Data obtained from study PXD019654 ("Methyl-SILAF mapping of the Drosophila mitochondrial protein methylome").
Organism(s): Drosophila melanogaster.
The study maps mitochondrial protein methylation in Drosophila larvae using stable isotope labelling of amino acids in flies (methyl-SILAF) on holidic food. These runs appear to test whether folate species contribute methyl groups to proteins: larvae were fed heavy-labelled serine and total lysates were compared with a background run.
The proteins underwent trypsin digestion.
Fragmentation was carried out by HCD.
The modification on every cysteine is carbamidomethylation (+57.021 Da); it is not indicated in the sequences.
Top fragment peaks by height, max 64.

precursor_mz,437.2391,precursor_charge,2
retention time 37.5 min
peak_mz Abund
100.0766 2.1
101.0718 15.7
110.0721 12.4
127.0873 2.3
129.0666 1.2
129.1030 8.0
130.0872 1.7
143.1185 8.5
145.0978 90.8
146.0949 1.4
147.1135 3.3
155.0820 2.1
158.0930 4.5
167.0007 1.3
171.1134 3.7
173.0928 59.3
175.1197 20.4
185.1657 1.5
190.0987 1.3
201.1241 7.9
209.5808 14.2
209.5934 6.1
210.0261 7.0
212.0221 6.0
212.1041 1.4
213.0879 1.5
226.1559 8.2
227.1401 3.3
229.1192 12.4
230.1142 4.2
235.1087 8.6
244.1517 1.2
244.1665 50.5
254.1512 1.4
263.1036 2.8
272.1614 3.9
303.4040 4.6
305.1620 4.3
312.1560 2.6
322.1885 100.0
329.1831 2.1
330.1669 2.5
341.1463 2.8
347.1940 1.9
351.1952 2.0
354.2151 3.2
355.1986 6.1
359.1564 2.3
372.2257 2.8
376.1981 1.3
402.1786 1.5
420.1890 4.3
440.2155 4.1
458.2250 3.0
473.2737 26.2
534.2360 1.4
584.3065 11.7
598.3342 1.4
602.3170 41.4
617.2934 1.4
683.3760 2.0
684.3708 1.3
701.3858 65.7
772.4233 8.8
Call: TAVETQPK [0.99]
Theoretical neutral mass: 872.4603 Da | Precursor error: +3.8 ppm | Intensity explained: 68% | Cleavages seen: 7 of 7 | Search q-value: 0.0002 | From protein: Multifunctional fusion protein (P5CDh1, Q8T3P0) | Protein's organism: Drosophila melanogaster | Stretches of unproven order: none
Peaks accounted for:
| m/z | ion |
|---|---|
| 101.0718 | imm. Q |
| 129.1030 | y1-H2O |
| 130.0872 | y1-NH3 |
| 143.1185 | int AV-CO |
| 145.0978 | a2 |
| 147.1135 | y1 |
| 155.0820 | b2-H2O |
| 171.1134 | int AV |
| 173.0928 | b2 |
| 201.1241 | int VE-CO |
| 212.1041 | int TQ-H2O |
| 226.1559 | y2-H2O |
| 227.1401 | y2-NH3 |
| 229.1192 | int VE |
| 230.1142 | int TQ |
| 244.1665 | y2 |
| 254.1512 | b3-H2O |
| 272.1614 | b3 |
| 312.1560 | int VET-H2O |
| 330.1669 | int VET |
| 341.1463 | int ETQ-H2O |
| 351.1952 | y6(2+) |
| 354.2151 | y3-H2O |
| 355.1986 | y3-NH3 |
| 359.1564 | int ETQ |
| 372.2257 | y3 |
| 458.2250 | int VETQ |
| 473.2737 | y4 |
| 584.3065 | y5-H2O |
| 602.3170 | y5 |
| 683.3760 | y6-H2O |
| 701.3858 | y6 |
| 772.4233 | y7 |